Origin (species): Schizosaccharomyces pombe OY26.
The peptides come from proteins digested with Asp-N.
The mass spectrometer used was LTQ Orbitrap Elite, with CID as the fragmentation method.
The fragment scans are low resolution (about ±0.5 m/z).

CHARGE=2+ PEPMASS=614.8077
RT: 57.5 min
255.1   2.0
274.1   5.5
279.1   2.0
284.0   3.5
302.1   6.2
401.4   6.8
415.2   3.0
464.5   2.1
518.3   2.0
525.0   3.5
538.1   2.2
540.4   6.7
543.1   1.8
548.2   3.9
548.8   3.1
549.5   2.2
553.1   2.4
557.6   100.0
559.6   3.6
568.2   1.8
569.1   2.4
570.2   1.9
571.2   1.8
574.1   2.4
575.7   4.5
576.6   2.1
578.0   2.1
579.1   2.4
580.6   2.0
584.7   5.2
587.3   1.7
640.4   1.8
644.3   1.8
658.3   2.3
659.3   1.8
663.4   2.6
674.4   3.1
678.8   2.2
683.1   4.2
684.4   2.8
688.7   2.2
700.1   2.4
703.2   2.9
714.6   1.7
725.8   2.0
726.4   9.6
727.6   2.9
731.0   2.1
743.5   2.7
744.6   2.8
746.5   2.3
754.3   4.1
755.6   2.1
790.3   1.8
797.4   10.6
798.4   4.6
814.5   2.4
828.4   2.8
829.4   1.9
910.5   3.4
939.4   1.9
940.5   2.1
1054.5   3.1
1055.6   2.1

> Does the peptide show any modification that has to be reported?
Nope.

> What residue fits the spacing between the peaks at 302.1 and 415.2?
Observed difference: 113.1. Matching residue: leucine or isoleucine (L/I). Residue mass: 113.1.

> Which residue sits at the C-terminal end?
The residue is arginine (R).

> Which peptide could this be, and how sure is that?
1. DWLAGERPER (very high, 99%)

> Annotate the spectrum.
274.1 [a2], 284.0 [b2-H2O], 302.1 [b2], 415.2 [b3], 540.4 [y4-NH3], 557.6 [y9++], 726.4 [y6-NH3], 727.6 [y6-NH3 M+1], 797.4 [y7-NH3], 798.4 [y7-NH3 M+1], 814.5 [y7], 828.4 [b7], 829.4 [b7 M+1], 910.5 [y8-NH3], 1054.5 [b9], 1055.6 [b9 M+1]

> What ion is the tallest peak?
That's y9++ at m/z 557.6, in other words the last 9 residues (WLAGERPER), charge 2+.

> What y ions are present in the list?
y7 and y9.

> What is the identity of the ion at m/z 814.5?
What appears at m/z 814.5 is y7, namely the last 7 residues (AGERPER), charge 1+.

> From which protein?
Fatty acid synthase subunit beta (fas1, Q9UUG0), residues 215 to 224.